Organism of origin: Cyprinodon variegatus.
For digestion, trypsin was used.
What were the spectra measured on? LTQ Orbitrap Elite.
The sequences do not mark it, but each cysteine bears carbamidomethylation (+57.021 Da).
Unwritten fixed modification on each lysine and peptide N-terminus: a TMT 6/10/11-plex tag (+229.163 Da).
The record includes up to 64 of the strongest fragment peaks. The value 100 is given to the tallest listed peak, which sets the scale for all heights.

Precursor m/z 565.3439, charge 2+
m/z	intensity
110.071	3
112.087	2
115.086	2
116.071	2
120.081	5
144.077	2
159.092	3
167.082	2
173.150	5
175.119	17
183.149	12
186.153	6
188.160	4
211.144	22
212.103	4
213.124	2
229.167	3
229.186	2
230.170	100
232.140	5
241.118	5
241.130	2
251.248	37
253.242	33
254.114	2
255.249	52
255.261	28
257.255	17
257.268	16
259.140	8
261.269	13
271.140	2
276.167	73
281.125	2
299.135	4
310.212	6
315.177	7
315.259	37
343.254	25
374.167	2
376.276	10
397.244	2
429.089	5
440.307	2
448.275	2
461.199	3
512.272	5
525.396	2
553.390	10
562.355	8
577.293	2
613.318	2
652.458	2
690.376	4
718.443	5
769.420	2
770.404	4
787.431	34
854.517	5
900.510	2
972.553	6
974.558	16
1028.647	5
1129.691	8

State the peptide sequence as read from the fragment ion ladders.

The precursor at m/z 565.3439 with charge 2+ has a neutral mass of 1128.673 Da.

y series | from C-terminus | start H2O + H+ (19.018):
y1 175.119: +156.101 = R
y2 276.167: +101.048 = T
y? 577.293: +301.126 = a gap consistent with D + W
y? 690.376: +113.083 = L/I
y? 787.431: +97.055 = P
Last y ion to whole peptide (MH+): 342.25 = L/I with the terminal +229.16

b-ion ladder, read starting at the N-terminus, from a single proton (1.007):
b1 343.254: +342.247 = L/I with the terminal +229.16
b2 440.307: +97.053 = P
b3 553.390: +113.083 = L/I
b4 652.458: +99.068 = V
b6 854.517: +202.059 = a gap consistent with A + M, or D + S
Step from the last b ion to MH+ less water: 257.15 = a gap consistent with R + T

Partial sequence: LPLV[202.059 Da]TR. L stands for leucine or isoleucine, which have the same mass.

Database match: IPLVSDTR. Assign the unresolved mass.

SD weighs 202.059, for the gap of 202.059.
Whole peptide: calculated 1128.671 Da, measured 1128.673.

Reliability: 0.99
Interpreted peaks: 175.119 y_1, 276.167 y_2, 577.293 y_5, 690.376 y_6, 787.431 y_7, 343.254 b_1, 440.307 b_2, 553.390 b_3, 652.458 b_4, 854.517 b_6, 259.140 y_2-NH3, 374.167 y_3-NH3, 461.199 y_4-NH3, 769.420 y_7-H2O, 770.404 y_7-NH3, 315.259 a_1, 525.396 a_3, 310.212 internal PLV, 397.244 internal PLVS, 512.272 internal PLVSD, 613.318 internal PLVSDT, 112.087 Imm-R-NH3, 230.170 tag ion